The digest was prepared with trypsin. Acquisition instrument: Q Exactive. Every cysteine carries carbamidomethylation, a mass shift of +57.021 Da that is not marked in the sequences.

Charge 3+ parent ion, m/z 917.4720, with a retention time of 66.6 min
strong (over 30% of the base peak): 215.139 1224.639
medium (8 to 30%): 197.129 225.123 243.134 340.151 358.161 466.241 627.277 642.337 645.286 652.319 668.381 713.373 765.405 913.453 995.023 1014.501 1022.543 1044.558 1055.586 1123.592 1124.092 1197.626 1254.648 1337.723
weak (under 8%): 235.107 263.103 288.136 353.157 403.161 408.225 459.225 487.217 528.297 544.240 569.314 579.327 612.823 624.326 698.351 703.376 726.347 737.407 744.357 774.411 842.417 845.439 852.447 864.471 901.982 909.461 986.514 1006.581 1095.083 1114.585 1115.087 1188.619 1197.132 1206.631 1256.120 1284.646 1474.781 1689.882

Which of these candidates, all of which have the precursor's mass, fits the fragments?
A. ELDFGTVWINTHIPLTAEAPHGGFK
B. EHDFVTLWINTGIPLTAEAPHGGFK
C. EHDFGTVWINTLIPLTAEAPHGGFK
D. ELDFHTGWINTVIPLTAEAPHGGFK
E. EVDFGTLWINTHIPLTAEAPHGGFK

Best fit: A
b and y ions matched to peaks: 21 for A, 9 for B, 9 for C, 14 for D and 14 for E.

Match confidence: secure
Peak annotations: 408.225 = y4; 642.337 = y6; 713.373 = y7; 842.417 = y8; 913.453 = y9; 1014.501 = y10; 1224.639 = y12; 612.823 = y12++; 1337.723 = y13; 1474.781 = y14; 1689.882 = y16; 845.439 = y16++; 901.982 = y17++; 995.023 = y18++; 1044.558 = y19++; 1095.083 = y20++; 1123.592 = y21++; 1197.132 = y22++; 1254.648 = y23++; 243.134 = b2; 358.161 = b3; 1206.631 = y12-H2O; 986.514 = y18-NH3++; 1114.585 = y21-H2O++; 1115.087 = y21-NH3++; 1188.619 = y22-NH3++; 225.123 = b2-H2O; 340.151 = b3-H2O; 487.217 = b4-H2O; 544.240 = b5-H2O; 645.286 = b6-H2O; 744.357 = b7-H2O; 215.139 = a2; 235.107 = internal-DF-CO; 263.103 = internal-DF; 353.157 = internal-NTH; 466.241 = internal-INTH; 1124.092 = y21++ 13C; 1197.626 = y22++ 13C